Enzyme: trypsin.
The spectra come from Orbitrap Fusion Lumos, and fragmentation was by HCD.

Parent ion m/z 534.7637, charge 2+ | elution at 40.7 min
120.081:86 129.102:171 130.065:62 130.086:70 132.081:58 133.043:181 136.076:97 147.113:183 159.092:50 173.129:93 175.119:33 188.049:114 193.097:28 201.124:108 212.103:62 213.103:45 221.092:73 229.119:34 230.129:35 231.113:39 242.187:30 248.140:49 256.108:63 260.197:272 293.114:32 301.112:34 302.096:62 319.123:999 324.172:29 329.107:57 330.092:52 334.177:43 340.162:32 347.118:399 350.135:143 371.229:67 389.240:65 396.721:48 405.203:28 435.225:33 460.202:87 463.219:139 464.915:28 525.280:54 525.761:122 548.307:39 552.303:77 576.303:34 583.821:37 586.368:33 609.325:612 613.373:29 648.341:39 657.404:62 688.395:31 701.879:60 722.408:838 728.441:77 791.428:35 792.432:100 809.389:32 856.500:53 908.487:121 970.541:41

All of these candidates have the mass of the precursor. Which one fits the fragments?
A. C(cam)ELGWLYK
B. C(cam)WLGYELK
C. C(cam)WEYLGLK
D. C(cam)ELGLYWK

Result: B, C(cam)WLGYELK. The number of matched b and y ions is 2 for A, 9 for B, 5 for C and 2 for D.

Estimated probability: 0.99
Annotation: 129.10 y1-H2O | 130.09 y1-NH3 | 133.04 a1 | 136.08 imm(Y) | 147.11 y1 | 159.09 imm(W) | 193.10 int GY-CO | 221.09 int GY | 242.19 y2-H2O | 260.20 y2 | 293.11 int YE | 319.12 a2 | 329.11 b2-H2O | 334.18 int LGY | 347.12 b2 | 350.14 int GYE | 371.23 y3-H2O | 389.24 y3 | 460.20 b3 | 463.22 int LGYE | 525.76 parent-H2O^2+ | 552.30 y4 | 609.33 y5 | 722.41 y6 | 908.49 y7